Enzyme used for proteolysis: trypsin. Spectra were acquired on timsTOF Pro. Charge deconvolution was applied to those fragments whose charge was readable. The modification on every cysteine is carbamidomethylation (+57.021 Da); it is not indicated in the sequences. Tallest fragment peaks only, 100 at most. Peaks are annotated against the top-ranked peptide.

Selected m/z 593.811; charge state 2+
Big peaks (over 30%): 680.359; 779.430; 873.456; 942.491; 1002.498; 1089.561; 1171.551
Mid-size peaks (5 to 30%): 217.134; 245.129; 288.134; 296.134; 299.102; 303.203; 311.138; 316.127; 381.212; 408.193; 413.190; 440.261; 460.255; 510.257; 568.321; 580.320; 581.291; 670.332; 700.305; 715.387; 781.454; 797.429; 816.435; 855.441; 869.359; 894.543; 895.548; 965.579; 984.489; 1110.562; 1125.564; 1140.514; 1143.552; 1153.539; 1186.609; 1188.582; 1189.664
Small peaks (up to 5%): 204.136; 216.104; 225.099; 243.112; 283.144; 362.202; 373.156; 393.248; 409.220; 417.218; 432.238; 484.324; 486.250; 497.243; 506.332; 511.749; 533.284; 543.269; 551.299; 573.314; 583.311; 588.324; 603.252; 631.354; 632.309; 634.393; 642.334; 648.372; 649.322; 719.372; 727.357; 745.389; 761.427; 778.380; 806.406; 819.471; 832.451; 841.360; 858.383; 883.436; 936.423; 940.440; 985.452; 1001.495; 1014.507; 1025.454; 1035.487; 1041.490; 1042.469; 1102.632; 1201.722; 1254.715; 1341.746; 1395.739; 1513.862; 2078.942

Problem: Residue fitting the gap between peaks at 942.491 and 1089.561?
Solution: They sit 147.070 apart, and that matches phenylalanine (F) (residue mass 147.068).

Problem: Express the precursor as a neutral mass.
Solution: Multiplying (m/z − 1.00728) by 2 gives a neutral mass of 1185.607 Da.

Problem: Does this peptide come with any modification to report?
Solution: Nope.

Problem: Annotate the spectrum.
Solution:
- a2, 217.134
- b2, 245.129
- y3, 381.212
- b3, 408.193
- y4, 510.257
- y5, 581.291
- b5-18, 588.324
- y6, 680.359
- y7, 779.430
- b7, 806.406
- y8, 942.491
- y9, 1089.561
- precursor, 1186.609

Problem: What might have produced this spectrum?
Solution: PFYVVAESFK (prob. 0.99)

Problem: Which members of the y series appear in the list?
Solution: y3, y4, y5, y6, y7, y8 and y9.